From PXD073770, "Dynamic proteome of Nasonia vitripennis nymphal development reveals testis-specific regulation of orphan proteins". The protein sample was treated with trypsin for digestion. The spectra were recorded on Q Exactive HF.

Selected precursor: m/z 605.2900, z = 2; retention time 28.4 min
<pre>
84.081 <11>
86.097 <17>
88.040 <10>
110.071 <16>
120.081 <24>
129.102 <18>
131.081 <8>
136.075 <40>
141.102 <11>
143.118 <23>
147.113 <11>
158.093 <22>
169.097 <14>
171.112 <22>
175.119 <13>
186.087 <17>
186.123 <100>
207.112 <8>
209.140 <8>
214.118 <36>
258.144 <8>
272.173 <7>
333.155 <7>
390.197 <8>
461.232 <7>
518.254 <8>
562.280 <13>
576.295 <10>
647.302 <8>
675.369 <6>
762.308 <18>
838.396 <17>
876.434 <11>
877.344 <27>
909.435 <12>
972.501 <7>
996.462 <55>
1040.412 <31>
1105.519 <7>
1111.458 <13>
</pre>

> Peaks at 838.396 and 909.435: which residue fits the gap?
For a gap of 71.039, the match is alanine (A), with residue mass 71.037.

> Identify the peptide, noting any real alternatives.
NVSAFETANEK [99%]

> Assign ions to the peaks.
y1+ = 147.113 | y3+ = 390.197 | y4+ = 461.232 | y5+ = 562.280 | y7+ = 838.396 | y8+ = 909.435 | y9+ = 996.462 | b2+ = 214.118 | y1-H2O+ = 129.102 | y2-H2O+ = 258.144 | a2+ = 186.123 | int. AN-CO = 158.093 | int. AN = 186.087 | imm K-NH3 = 84.081 | imm F = 120.081
Apparently also in the isolation window: VAYDDEDVER, charge 2, m/z 605.76; its peaks: b2+ = 171.112 | y1+ = 175.119 | y4+ = 518.254 | y5+ = 647.302 | y8+ = 1040.412 | y9+ = 1111.458